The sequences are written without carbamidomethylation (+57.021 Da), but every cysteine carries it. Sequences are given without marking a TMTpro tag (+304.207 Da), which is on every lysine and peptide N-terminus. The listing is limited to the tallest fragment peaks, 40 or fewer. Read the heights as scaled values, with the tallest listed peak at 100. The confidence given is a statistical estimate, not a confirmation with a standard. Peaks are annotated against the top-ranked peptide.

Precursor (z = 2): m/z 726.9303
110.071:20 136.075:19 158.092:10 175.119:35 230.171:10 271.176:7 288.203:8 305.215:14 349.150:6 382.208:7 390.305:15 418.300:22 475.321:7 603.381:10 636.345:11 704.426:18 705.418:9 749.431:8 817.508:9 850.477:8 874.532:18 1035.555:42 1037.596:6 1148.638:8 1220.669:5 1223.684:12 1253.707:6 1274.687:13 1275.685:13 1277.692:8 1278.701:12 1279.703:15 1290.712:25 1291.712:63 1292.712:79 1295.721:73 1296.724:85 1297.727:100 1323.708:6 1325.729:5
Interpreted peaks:
136.075	immonium Y
158.092	y1-NH3
175.119	y1
271.176	y2-NH3
288.203	y2
305.215	intact tag
349.150	int. GYQ
390.305	a1
418.300	b1
475.321	b2
603.381	b3
636.345	y5
704.426	b4
749.431	y6
817.508	b5
850.477	y7
874.532	b6
1035.555	y9
1037.596	b7
1148.638	b8-NH3
Call: IGQTIGYQIR
Confidence in the match: confident
Mass error: +2.7 ppm; Backbone bonds with an ion: 9 of 9; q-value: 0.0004; Residues whose order the peaks leave open: none

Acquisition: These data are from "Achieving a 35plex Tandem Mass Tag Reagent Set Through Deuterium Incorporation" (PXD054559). The material is from Homo sapiens. Sample conditions: material: cells. Enzymatic digestion was performed using trypsin. Fragmented by HCD.